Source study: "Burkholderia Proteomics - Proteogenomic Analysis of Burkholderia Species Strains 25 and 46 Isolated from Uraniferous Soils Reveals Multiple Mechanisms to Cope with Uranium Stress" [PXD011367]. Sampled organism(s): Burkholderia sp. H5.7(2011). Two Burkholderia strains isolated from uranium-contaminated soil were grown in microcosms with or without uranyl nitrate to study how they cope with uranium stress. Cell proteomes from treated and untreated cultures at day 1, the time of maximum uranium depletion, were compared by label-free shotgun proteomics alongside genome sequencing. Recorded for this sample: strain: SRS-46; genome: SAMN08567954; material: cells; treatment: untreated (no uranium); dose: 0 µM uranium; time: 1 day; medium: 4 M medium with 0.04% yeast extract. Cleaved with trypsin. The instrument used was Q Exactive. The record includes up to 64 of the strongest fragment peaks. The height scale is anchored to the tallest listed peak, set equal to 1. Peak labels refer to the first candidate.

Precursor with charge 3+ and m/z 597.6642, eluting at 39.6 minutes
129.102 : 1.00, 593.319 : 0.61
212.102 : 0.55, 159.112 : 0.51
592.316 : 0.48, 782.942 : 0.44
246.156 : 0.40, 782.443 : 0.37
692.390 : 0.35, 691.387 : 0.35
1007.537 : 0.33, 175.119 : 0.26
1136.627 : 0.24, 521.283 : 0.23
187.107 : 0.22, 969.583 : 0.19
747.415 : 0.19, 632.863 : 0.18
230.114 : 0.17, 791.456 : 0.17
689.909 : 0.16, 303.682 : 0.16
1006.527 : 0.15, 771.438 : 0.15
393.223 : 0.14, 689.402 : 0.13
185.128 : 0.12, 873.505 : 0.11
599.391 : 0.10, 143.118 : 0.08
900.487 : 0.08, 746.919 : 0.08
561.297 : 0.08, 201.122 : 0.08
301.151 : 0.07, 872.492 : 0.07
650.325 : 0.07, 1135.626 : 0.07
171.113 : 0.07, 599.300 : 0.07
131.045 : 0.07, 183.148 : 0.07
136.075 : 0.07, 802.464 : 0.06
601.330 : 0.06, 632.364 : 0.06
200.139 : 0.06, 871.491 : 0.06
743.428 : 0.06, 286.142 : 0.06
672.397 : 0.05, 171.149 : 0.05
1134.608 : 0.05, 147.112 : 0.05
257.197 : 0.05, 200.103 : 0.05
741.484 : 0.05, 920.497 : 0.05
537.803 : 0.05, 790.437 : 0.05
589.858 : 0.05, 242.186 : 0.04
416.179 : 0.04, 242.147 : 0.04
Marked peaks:
175.119	y1 +R
246.156	y2 +A
393.223	y3 +F
521.283	y4 +Q
592.316	y5 +A
691.387	y6 +V
1006.527	y9 +SEV
131.045	b1 +(carb)-S
230.114	b2 +V
301.151	b3 +A
416.179	b4 +D
872.492	b8
212.102	b2-H2O
286.142	internal VAD
Best hit: (carb)-SVADIKKSEVVAQFAR, strong, 90%
Error: +1.2 ppm
Intensity explained: 29%
Bond coverage: 12 of 15
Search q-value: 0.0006
From protein: Small ribosomal subunit protein uS15 (rpsO, A0A095G4H4)
Measured neutral mass: 1789.971 Da